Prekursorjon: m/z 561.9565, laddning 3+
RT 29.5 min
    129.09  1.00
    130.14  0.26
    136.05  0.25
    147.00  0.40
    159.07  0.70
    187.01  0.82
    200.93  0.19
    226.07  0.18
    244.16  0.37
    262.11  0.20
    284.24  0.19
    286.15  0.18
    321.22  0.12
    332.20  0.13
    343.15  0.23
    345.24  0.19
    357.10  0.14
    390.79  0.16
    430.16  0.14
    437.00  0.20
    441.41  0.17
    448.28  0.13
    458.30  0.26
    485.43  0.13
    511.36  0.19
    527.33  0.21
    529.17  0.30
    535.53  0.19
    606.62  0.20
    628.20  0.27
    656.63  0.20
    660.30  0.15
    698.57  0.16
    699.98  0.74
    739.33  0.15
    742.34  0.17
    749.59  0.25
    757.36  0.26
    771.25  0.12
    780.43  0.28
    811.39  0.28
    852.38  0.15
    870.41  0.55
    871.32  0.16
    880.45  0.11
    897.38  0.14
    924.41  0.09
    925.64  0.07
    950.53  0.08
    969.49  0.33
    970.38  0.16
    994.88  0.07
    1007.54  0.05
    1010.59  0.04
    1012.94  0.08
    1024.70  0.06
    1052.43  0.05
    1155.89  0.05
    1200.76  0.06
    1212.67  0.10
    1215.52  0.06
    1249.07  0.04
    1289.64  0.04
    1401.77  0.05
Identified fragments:
147.00 y1+
284.24 y2+
527.33 y4+
628.20 y5+
757.36 y6+
870.41 y7+
969.49 y8+
485.43 y8++
1212.67 y10+
606.62 y10++
656.63 y11++
699.98 y12++
749.59 y13++
187.01 b2+
286.15 b3+
529.17 b10++
129.09 y1-H2O+
739.33 y6-H2O+
159.07 a2+
345.24 a4+
871.32 y7+ iso1
970.38 y8+ iso1
Best hit: DAVSVDKVLETNEHK
Confidence: 0.99
Next best: none in contention
Modifications: none
Monoisotopic mass: 1682.8475 Da
Error: +0.1 ppm
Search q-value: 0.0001
Source protein: Heterogeneous nuclear ribonucleoprotein D-like-A (hnrnpdl-a, Q7ZX83)
Neutral mass: 1682.848 Da
Order taken from the database: D1-A2, D6-K7, N12-E13

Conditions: In terms of species, the sample is from Xenopus laevis. Experimental condition: material: egg extract; extract: biotinylated H3.3 N-terminal tail peptide pull-down, streptavidin beads. Protease used: trypsin. Instrument = Orbitrap Fusion; fragmentation = HCD. Fragment masses are of low resolution, good to about 0.5 m/z.